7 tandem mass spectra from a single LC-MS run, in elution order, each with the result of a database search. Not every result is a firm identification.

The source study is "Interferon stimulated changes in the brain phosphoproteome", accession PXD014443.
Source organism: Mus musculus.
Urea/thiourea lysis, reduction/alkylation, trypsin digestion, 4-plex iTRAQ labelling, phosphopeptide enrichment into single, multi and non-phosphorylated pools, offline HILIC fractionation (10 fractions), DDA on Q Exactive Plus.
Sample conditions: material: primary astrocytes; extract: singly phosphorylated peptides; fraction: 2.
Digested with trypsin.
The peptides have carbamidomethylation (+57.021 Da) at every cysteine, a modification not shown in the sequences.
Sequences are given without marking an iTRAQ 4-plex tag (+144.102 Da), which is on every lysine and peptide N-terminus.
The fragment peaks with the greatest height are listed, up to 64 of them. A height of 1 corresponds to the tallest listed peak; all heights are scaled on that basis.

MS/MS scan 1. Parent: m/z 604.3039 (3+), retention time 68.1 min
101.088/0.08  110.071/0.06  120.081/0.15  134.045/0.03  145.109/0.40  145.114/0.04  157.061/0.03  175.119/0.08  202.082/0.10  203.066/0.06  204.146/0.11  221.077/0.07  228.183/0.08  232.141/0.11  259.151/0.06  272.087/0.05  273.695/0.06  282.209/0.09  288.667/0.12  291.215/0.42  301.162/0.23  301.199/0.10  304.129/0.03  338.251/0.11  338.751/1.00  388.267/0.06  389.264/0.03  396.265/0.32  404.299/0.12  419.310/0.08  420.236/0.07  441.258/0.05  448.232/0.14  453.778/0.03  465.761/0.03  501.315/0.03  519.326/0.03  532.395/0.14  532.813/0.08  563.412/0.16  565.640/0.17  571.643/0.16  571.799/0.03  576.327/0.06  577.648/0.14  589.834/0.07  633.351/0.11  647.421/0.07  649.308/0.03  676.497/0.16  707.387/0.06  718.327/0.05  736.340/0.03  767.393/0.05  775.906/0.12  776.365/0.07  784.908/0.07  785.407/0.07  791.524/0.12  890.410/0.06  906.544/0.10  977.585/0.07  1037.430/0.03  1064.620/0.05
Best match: TICS(+79.97)SMDKLDK via the M+1 peak, 0.20 or TICSS(+79.97)MDKLDK via the M+1 peak, 0.10 or T(+79.97)ICSSMDKLDK via the M+1 peak, 0.05
Observed mass: 1809.890 Da (M+1 peak)
Explained peaks (top candidate): 145.109 -> whole tag, 291.215 -> y(1), 396.265 -> y(4)^2, 453.778 -> y(5)^2, 501.315 -> y(3)-H2O, 519.326 -> y(3), 791.524 -> y(4), 906.544 -> y(5)

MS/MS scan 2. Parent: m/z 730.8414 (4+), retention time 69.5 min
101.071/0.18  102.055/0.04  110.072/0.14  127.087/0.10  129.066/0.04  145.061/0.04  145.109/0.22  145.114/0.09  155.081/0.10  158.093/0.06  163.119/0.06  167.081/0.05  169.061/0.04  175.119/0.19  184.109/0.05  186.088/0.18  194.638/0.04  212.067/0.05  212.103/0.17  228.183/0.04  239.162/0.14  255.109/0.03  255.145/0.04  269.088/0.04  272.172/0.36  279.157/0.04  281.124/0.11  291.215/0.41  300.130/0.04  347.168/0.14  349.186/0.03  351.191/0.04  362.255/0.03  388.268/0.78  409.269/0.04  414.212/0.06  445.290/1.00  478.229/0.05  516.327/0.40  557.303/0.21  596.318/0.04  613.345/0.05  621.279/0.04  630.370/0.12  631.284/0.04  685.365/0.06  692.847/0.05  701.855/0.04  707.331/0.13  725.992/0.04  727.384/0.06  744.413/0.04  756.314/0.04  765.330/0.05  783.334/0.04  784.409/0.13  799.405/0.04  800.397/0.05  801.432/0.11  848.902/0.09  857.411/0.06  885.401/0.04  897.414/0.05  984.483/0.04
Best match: AGPGTTY(+79.97)NFPQSPSANEMTNNQPK via the M+1 peak, 0.50
Observed mass: 2919.336 Da (M+1 peak)
Explained peaks: 101.071 -> immonium Q, 102.055 -> immonium E, 145.109 -> whole tag, 194.638 -> y(2)^2, 212.103 -> GPG internal, 291.215 -> y(1), 388.268 -> y(2), 516.327 -> y(3), 613.345 -> y(4)-NH3, 630.370 -> y(4), 727.384 -> y(5)-NH3, 744.413 -> y(5)

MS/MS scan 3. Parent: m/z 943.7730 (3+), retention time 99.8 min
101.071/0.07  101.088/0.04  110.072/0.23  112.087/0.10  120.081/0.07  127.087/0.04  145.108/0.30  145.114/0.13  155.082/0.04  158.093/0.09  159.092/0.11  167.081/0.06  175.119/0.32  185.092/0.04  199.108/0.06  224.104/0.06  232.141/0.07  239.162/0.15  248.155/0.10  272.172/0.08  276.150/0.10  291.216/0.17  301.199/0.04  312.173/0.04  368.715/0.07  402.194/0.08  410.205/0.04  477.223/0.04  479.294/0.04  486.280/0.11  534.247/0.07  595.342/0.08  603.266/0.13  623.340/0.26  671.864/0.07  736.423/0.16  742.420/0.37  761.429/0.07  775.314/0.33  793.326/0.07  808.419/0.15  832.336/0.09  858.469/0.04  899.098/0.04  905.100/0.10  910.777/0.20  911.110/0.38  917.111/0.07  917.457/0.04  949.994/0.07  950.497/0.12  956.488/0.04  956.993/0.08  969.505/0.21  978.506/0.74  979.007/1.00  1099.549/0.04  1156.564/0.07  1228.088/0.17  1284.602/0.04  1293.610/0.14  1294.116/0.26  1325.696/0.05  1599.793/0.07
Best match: MGSGGS(+79.97)GDGPSVSWSQQTRPAAAVTGR via the M+1 peak, 0.90
Mods: phosphorylation on S6
Protein match: Centrosomal protein CCDC61 (Ccdc61, Q3UJV1)
Observed mass: 2828.297 Da (M+1 peak)
Explained peaks: 101.071 -> immonium Q, 112.087 -> immonium R-NH3, 127.087 -> GP-CO internal, 155.082 -> GP internal, 158.093 -> y(1)-NH3, 159.092 -> immonium W, 167.081 -> PS-H2O internal, 175.119 -> y(1), 185.092 -> PS internal, 232.141 -> y(2), 248.155 -> a(1), 276.150 -> b(1), 402.194 -> b(3)-H2O, 477.223 -> b(4), 534.247 -> b(5), 603.266 -> b(6)-H3PO4, 671.864 -> y(13)^2, 742.420 -> y(8), 775.314 -> b(8)-H3PO4, 808.419 -> y(15)^2, 832.336 -> b(9)-H3PO4, 910.777 -> parent-H3PO4^3, 911.110 -> parent-H3PO4^3 M+1, 949.994 -> y(18)^2, 950.497 -> y(18)^2 M+1, 969.505 -> y(19)-H2O^2, 978.506 -> y(19)^2, 979.007 -> y(19)^2 M+1, 1228.088 -> y(26)-H3PO4^2, 1325.696 -> y(13)-NH3

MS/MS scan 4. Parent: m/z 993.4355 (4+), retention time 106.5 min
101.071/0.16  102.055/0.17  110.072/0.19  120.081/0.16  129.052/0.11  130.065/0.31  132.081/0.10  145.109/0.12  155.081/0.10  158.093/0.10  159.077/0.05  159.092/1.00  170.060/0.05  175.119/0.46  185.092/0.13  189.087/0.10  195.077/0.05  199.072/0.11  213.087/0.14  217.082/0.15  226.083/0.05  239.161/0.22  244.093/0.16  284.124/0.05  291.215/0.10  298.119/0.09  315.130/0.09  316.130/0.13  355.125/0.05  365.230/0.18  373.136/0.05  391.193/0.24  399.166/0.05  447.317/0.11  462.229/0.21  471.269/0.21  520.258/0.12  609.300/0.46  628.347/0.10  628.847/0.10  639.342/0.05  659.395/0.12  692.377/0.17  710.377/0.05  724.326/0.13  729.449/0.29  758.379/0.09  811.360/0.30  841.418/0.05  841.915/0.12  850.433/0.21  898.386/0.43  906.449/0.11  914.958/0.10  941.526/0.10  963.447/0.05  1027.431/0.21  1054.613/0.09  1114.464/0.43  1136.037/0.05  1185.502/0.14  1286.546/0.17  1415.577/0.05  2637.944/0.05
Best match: TAAKS(+79.97)PDLSNQNSDQANEEWETASESSDFASER via the M+1 peak, 0.55 or T(+79.97)AAKSPDLSNQNSDQANEEWETASESSDFASER via the M+1 peak, 0.40
Protein match: Protein PRRC2A (Prrc2a, Q7TSC1)
Observed mass: 3969.713 Da (M+1 peak)
Explained peaks (top candidate): 101.071 -> immonium Q, 102.055 -> immonium E, 120.081 -> immonium F, 145.109 -> whole tag, 158.093 -> y(1)-NH3, 159.077 -> AS internal, 159.092 -> immonium W, 175.119 -> y(1), 185.092 -> PD-CO internal, 189.087 -> SE-CO internal, 199.072 -> SE-H2O internal, 213.087 -> PD internal, 217.082 -> SE internal, 244.093 -> DQ internal, 298.119 -> EW-H2O internal, 315.130 -> DQA internal, 316.130 -> EW internal, 355.125 -> NEE-H2O internal, 365.230 -> b(5)-H3PO4^2, 373.136 -> NEE internal, 391.193 -> y(3), 462.229 -> y(4), 471.269 -> b(7)-H3PO4^2, 520.258 -> b(7)^2, 609.300 -> y(5), 628.347 -> b(10)-H3PO4^2, 628.847 -> b(10)-H3PO4^2 M+1, 692.377 -> b(11)-H3PO4^2, 724.326 -> y(6), 729.449 -> b(5)-H3PO4, 811.360 -> y(7), 850.433 -> b(14)-H3PO4^2, 898.386 -> y(8), 941.526 -> b(7)-H3PO4, 963.447 -> b(15)^2, 1027.431 -> y(9), 1054.613 -> b(8)-H3PO4, 1114.464 -> y(10), 1136.037 -> b(19)-H3PO4^2, 1185.502 -> y(11), 1286.546 -> y(12), 1415.577 -> y(13)

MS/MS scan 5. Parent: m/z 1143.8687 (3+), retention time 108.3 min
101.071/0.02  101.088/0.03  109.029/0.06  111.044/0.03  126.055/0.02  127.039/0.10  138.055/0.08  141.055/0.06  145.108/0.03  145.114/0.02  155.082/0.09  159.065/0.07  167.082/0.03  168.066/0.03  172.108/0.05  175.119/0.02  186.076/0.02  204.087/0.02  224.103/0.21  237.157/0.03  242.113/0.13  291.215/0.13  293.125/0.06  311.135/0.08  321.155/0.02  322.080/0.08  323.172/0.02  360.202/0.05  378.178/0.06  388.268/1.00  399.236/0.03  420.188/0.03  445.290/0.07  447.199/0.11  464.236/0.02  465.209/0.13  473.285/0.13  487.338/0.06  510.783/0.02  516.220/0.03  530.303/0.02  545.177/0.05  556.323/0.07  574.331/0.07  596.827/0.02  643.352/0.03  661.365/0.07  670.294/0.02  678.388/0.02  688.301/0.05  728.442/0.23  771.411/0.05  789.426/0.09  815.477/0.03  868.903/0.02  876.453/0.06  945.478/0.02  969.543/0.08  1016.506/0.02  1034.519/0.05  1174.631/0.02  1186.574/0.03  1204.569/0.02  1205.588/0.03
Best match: TNLTSQSSATSLPGS(+79.97)PGSPGSPGS(+79.97)PGSPGSVPK via the M+1 peak, 0.20 or TNLTSQSSATSLPGSPGSPGS(+79.97)PGS(+79.97)PGSPGSVPK via the M+1 peak, 0.15 or TNLTSQSSATSLPGSPGS(+79.97)PGSPGS(+79.97)PGSPGSVPK via the M+1 peak, 0.15 or TNLTSQSSATS(+79.97)LPGSPGSPGSPGS(+79.97)PGSPGSVPK via the M+1 peak, 0.10
Observed mass: 3428.584 Da (M+1 peak)
Explained peaks (top candidate): 101.071 -> immonium Q, 145.108 -> whole tag, 155.082 -> PG internal, 224.103 -> PGS-H2O internal, 242.113 -> PGS internal, 291.215 -> y(1), 322.080 -> PGS(+79.97) internal, 360.202 -> b(2), 388.268 -> y(2), 399.236 -> y(7)-H2O^2, 445.290 -> a(3), 473.285 -> b(3), 487.338 -> y(3), 556.323 -> b(4)-H2O, 574.331 -> b(4), 596.827 -> y(12)-H3PO4^2, 643.352 -> b(5)-H2O, 661.365 -> b(5), 728.442 -> y(6), 771.411 -> b(6)-H2O, 789.426 -> b(6), 815.477 -> y(7), 876.453 -> b(7), 945.478 -> b(8)-H2O, 969.543 -> y(9), 1016.506 -> b(9)-H2O, 1034.519 -> b(9), 1205.588 -> b(11)-NH3

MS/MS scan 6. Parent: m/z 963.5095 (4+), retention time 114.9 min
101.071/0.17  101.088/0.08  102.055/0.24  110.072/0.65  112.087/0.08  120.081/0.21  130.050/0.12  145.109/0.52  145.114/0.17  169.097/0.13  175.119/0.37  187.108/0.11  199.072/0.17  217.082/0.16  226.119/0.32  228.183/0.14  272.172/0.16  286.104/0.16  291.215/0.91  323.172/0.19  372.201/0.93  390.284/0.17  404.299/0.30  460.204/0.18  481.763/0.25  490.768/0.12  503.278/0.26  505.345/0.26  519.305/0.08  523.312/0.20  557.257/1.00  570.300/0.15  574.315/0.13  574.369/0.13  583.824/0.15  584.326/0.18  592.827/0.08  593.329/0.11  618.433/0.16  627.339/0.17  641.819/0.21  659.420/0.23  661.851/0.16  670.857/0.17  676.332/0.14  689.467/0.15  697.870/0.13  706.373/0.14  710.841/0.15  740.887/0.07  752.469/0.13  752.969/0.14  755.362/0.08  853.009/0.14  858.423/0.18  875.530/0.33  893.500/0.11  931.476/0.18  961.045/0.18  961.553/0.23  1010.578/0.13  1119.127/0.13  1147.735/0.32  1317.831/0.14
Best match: ASS(+79.97)PNKSLESSASSEVSENSSVAVKGEALTLK via the M+1 peak, 0.70 or AS(+79.97)SPNKSLESSASSEVSENSSVAVKGEALTLK via the M+1 peak, 0.15
Protein match: Sentrin-specific protease 7 (Senp7, Q8BUH8)
Observed mass: 3850.009 Da (M+1 peak)
Explained peaks (top candidate): 102.055 -> immonium E, 145.109 -> whole tag, 291.215 -> y(1), 372.201 -> b(3)-H3PO4, 404.299 -> y(2), 505.345 -> y(3), 574.369 -> y(8)^2, 592.827 -> b(9)-H3PO4^2, 593.329 -> b(9)-H3PO4^2 M+1, 618.433 -> y(4), 641.819 -> b(9)^2, 659.420 -> y(10)^2, 676.332 -> b(10)-H2O^2, 689.467 -> y(5), 752.469 -> y(12)^2, 752.969 -> y(12)^2 M+1, 755.362 -> b(12)-H2O^2, 853.009 -> y(14)^2, 875.530 -> y(7), 961.045 -> y(16)^2, 961.553 -> y(16)^2 M+1, 1010.578 -> y(17)^2, 1147.735 -> y(8), 1317.831 -> y(10)

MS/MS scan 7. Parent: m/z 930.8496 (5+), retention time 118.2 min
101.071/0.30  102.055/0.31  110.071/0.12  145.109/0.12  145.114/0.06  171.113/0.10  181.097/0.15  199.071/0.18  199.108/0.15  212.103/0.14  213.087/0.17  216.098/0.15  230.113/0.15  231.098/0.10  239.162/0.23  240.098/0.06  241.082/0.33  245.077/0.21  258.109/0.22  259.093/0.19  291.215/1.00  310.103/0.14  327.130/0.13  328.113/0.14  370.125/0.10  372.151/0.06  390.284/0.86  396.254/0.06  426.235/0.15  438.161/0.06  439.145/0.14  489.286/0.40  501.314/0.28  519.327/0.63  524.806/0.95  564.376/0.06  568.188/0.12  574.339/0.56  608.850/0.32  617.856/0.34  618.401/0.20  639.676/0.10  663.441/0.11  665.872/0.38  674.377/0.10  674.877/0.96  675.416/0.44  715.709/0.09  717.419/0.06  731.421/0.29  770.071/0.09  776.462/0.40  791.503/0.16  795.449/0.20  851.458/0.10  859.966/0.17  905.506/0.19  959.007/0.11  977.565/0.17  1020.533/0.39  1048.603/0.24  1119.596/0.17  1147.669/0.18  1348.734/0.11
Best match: FKVQGEAVSNIQENTQT(+79.97)PTVQEESEEEEVDETGVEVK via the M+2 peak, 0.50 or FKVQGEAVSNIQENTQTPTVQEES(+79.97)EEEEVDETGVEVK via the M+2 peak, 0.15 or FKVQGEAVSNIQENTQTPT(+79.97)VQEESEEEEVDETGVEVK via the M+2 peak, 0.10 or FKVQGEAVSNIQENT(+79.97)QTPTVQEESEEEEVDETGVEVK via the M+2 peak, 0.10
Protein match: Nascent polypeptide-associated complex subunit alpha (Naca, Q60817)
Observed mass: 4649.212 Da (M+2 peak)
Explained peaks (top candidate): 101.071 -> immonium Q, 102.055 -> immonium E, 145.109 -> whole tag, 171.113 -> AV internal, 181.097 -> PT-H2O internal, 199.108 -> PT internal, 212.103 -> TQ-H2O internal, 213.087 -> ET-H2O internal, 216.098 -> NT internal, 230.113 -> TQ internal, 231.098 -> ET internal, 240.098 -> QE-H2O internal, 241.082 -> EE-H2O internal, 245.077 -> DE internal, 258.109 -> QE internal, 259.093 -> EE internal, 291.215 -> y(1), 372.151 -> QEN internal, 390.284 -> y(2), 396.254 -> b(4)^2, 426.235 -> PTVQ internal, 489.286 -> b(6)^2, 501.314 -> y(3)-H2O, 519.327 -> y(3), 524.806 -> b(7)^2, 564.376 -> b(2), 574.339 -> b(8)^2, 608.850 -> b(9)-H2O^2, 617.856 -> b(9)^2, 618.401 -> y(4), 663.441 -> b(3), 665.872 -> b(10)-H2O^2, 674.877 -> b(10)^2, 675.416 -> y(5), 731.421 -> b(11)^2, 776.462 -> y(6), 791.503 -> b(4), 795.449 -> b(12)^2, 851.458 -> b(13)-NH3^2, 859.966 -> b(13)^2, 905.506 -> y(7), 959.007 -> b(15)-NH3^2, 977.565 -> b(6), 1020.533 -> y(8), 1048.603 -> b(7), 1119.596 -> y(9), 1147.669 -> b(8), 1348.734 -> b(10)